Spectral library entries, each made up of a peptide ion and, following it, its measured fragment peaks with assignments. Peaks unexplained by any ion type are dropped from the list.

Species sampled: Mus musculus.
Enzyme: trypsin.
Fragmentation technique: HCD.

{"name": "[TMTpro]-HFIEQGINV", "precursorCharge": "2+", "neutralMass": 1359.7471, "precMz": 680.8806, "data": [[120.081,0.18,"F immonium"],[143.118,0.06,"int GI-CO"],[171.113,0.02,"int GI"],[186.087,0.03,"int QG"],[214.119,0.02,"y2-H2O"],[215.103,0.11,"y2-NH3"],[228.134,0.03,"int IN"],[232.129,0.16,"y2"],[240.098,0.04,"int EQ-H2O"],[258.109,0.03,"int EQ"],[285.156,0.03,"int GIN"],[297.119,0.04,"int EQG-H2O"],[299.172,0.03,"int QGI"],[305.215,0.02,"cleaved tag"],[315.130,0.04,"int EQG"],[414.279,0.06,"a1"],[416.238,0.22,"b4++"],[442.274,0.37,"b1"],[471.262,0.05,"b5-H2O++"],[480.268,0.33,"b5++"],[499.773,0.06,"b6-H2O++"],[500.265,0.07,"b6-NH3++"],[508.778,1.00,"b6++"],[561.347,0.06,"a2"],[565.320,0.06,"b7++"],[589.342,0.40,"b2"],[613.828,0.04,"b8-NH3++"],[622.342,0.06,"b8++"],[671.876,0.02,"p-H2O++"],[674.431,0.06,"a3"],[702.426,0.36,"b3"],[803.473,0.04,"a4"],[831.468,0.34,"b4"],[931.532,0.02,"a5"],[959.527,0.14,"b5"],[1016.549,0.24,"b6"],[1101.638,0.05,"a7"],[1129.633,0.10,"b7"]]}
Probability: 99%

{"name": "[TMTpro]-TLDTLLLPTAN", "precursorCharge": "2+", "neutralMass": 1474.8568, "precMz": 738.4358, "data": [[145.097,0.02,"int TA-CO"],[155.081,0.02,"int TA-H2O"],[171.113,0.13,"int PT-CO"],[173.092,0.03,"int TA"],[181.097,0.21,"int PT-H2O"],[183.149,0.01,"int LP-CO"],[187.071,0.05,"y2-NH3"],[199.108,0.16,"int PT"],[204.098,0.12,"y2"],[211.144,0.02,"int LP"],[252.134,0.20,"int PTA-H2O"],[270.145,0.10,"int PTA"],[287.135,0.02,"y3-H2O"],[305.146,0.06,"y3"],[305.214,0.01,"cleaved tag"],[383.228,0.01,"int LPTA"],[384.188,0.04,"y4-H2O"],[385.172,0.13,"y4-NH3"],[402.198,0.56,"y4"],[406.262,0.05,"b1"],[498.256,0.01,"y5-NH3"],[515.283,0.06,"y5"],[519.347,0.04,"b2"],[634.373,0.21,"b3"],[707.427,0.02,"a4"],[717.411,0.11,"b4-H2O"],[735.421,0.38,"b4"],[820.510,0.08,"a5"],[830.495,0.09,"b5-H2O"],[848.505,0.80,"b5"],[933.594,0.08,"a6"],[943.578,0.02,"b6-H2O"],[961.589,1.00,"b6"],[1046.679,0.05,"a7"],[1056.662,0.01,"b7-H2O"],[1074.673,0.48,"b7"]]}
Probability: 99%

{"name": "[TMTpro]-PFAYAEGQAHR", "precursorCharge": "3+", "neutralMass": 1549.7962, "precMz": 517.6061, "data": [[120.081,0.02,"F immonium"],[136.076,1.00,"Y immonium"],[158.093,0.01,"y1-NH3"],[173.092,0.03,"int AE-CO"],[175.119,0.14,"y1"],[186.088,0.01,"int GQ"],[201.087,0.04,"int AE"],[207.113,0.08,"int AY-CO"],[235.108,0.05,"int AY"],[247.628,0.01,"y4-NH3++"],[284.652,0.05,"y5++"],[295.152,0.02,"y2-NH3"],[305.215,0.11,"cleaved tag"],[312.178,0.06,"y2"],[340.168,0.06,"y6-H2O++"],[349.173,0.03,"y6++"],[366.189,0.01,"y3-NH3"],[383.215,0.09,"y3"],[384.691,0.05,"y7++"],[466.223,0.03,"y8++"],[501.743,0.02,"y9++"],[511.274,0.05,"y4"],[521.341,0.06,"a2"],[549.336,0.34,"b2"],[551.269,0.03,"y5-NH3"],[568.295,0.38,"y5"],[592.378,0.07,"a3"],[620.372,0.90,"b3"],[679.328,0.05,"y6-H2O"],[680.310,0.03,"y6-NH3"],[697.338,0.41,"y6"],[750.365,0.02,"y7-H2O"],[751.349,0.03,"y7-NH3"],[755.442,0.05,"a4"],[768.375,0.44,"y7"],[783.437,0.28,"b4"],[854.474,0.11,"b5"],[931.439,0.14,"y8"],[983.517,0.03,"b6"],[1002.476,0.04,"y9"],[1040.538,0.01,"b7"],[1149.546,0.01,"y10"]]}
Probability: 99%

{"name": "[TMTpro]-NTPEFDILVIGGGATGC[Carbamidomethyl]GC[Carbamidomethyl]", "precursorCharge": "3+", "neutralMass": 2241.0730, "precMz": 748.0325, "data": [[120.081,0.43,"F immonium"],[179.048,0.21,"y1"],[201.123,0.07,"int DI-CO"],[227.103,0.08,"int PE"],[229.118,0.06,"int DI"],[236.070,0.26,"y2"],[263.103,0.10,"int FD"],[305.214,0.09,"cleaved tag"],[396.100,0.10,"y3"],[419.258,0.06,"b1"],[453.123,0.07,"y4"],[489.198,0.16,"int PEFD"],[520.305,0.30,"b2"],[554.170,0.09,"y5"],[739.250,0.06,"y8"],[746.400,0.26,"b4"],[796.269,0.11,"y9"],[909.360,0.09,"y10"],[1008.496,1.00,"b6"],[1121.579,0.30,"b7"],[1234.665,0.15,"b8"],[1333.734,0.10,"b9"]]}
Probability: 99%

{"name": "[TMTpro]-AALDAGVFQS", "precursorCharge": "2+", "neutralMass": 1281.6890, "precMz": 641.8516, "data": [[120.081,0.60,"F immonium"],[216.098,0.20,"y2-H2O"],[217.082,0.14,"y2-NH3"],[219.149,0.01,"int VF-CO"],[234.108,0.09,"y2"],[244.093,0.01,"int DAG"],[247.144,0.01,"int VF"],[276.134,0.25,"int FQ"],[305.215,0.01,"cleaved tag"],[363.166,0.05,"y3-H2O"],[364.150,0.06,"y3-NH3"],[376.251,0.07,"b1"],[381.177,0.05,"y3"],[447.289,0.10,"b2"],[560.373,0.09,"b3"],[675.400,0.32,"b4"],[746.437,0.14,"b5"],[785.448,0.02,"b6-H2O"],[803.458,1.00,"b6"],[874.532,0.15,"a7"],[884.518,0.01,"b7-H2O"],[902.527,0.58,"b7"],[1021.599,0.03,"a8"],[1049.595,0.13,"b8"]]}
Probability: 99%